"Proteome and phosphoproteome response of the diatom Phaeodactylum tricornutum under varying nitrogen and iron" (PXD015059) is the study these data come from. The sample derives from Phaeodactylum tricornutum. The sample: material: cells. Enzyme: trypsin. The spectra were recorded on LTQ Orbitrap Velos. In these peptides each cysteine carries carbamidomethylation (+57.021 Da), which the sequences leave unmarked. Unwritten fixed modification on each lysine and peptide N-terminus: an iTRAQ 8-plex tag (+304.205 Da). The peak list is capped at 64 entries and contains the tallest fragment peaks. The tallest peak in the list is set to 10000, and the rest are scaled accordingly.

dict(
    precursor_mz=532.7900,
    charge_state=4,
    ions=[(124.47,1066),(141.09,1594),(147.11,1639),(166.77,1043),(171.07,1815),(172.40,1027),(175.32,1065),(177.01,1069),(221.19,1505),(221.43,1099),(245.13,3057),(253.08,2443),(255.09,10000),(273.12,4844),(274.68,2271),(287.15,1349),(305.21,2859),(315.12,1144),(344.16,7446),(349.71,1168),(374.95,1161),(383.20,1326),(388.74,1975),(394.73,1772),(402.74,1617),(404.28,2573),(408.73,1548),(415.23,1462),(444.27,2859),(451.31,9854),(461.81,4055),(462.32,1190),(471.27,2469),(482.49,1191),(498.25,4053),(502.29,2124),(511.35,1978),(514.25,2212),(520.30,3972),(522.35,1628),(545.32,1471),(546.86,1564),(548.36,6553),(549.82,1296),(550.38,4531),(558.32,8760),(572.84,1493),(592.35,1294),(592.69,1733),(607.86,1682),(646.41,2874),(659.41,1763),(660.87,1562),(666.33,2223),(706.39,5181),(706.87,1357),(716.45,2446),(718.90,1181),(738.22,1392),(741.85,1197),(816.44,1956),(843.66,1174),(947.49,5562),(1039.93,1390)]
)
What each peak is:
451.31  y1
522.35  y2
659.41  y3
558.32  y8++
607.86  y9++
520.30  b3
706.39  y12-H3PO4++
502.29  b3-H2O
816.44  b7-H3PO4
305.21  intact tag
Likeliest peptide: AGSVAS[+79.9663]GVSGLAQHAK, probability 0.90
Mods: phosphorylation on S6
Formula: C74[13C]14H151N26[15N]2O30P
Mass error: +0.5 ppm
Cleavages seen: 6 of 15
Source protein: Uncharacterized protein (PTTT1_LOCUS49887, A0A8J9X8N0)
Organism: Phaeodactylum tricornutum